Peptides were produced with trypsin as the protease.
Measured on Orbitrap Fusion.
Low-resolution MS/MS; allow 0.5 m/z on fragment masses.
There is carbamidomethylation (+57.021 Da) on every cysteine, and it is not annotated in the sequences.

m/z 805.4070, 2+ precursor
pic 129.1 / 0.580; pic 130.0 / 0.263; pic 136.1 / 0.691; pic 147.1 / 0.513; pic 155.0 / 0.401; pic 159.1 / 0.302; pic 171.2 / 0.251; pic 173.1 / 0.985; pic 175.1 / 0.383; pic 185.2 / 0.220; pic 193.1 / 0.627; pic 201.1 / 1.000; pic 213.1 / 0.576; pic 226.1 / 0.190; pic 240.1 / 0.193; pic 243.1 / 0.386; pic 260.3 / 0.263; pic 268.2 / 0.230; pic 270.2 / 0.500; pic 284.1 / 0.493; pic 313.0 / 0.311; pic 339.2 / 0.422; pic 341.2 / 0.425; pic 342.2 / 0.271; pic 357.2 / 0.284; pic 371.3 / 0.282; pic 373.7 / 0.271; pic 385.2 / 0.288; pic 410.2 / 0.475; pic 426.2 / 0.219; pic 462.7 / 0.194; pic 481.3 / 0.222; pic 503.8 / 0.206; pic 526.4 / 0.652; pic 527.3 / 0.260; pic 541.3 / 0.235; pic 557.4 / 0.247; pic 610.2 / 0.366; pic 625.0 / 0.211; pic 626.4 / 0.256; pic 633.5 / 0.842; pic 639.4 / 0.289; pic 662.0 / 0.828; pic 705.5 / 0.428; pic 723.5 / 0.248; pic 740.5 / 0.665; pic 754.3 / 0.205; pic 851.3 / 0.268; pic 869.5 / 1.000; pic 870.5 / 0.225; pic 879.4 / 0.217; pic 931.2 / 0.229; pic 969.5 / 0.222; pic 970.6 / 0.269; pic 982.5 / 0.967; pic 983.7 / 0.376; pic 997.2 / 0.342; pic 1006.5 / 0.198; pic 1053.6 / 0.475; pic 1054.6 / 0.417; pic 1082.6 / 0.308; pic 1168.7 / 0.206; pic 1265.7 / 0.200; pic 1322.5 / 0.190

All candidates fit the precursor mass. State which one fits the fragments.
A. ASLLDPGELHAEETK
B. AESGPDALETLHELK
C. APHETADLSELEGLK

Selected: B, AESGPDALETLHELK.

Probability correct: 99%
Peak annotations:
- y1, 147.1
- y2, 260.3
- y4, 526.4
- y5, 639.4
- y6, 740.5
- y7, 869.5
- y8, 982.5
- y9, 1053.6
- y10, 1168.7
- y11, 1265.7
- y11++, 633.5
- y12++, 662.0
- y13++, 705.5
- b2, 201.1
- b6, 557.4
- y1-H2O, 129.1
- y3-H2O, 371.3
- b3-H2O, 270.2
- a2, 173.1
- y4 13C, 527.3
- y7 13C, 870.5
- y8 13C, 983.7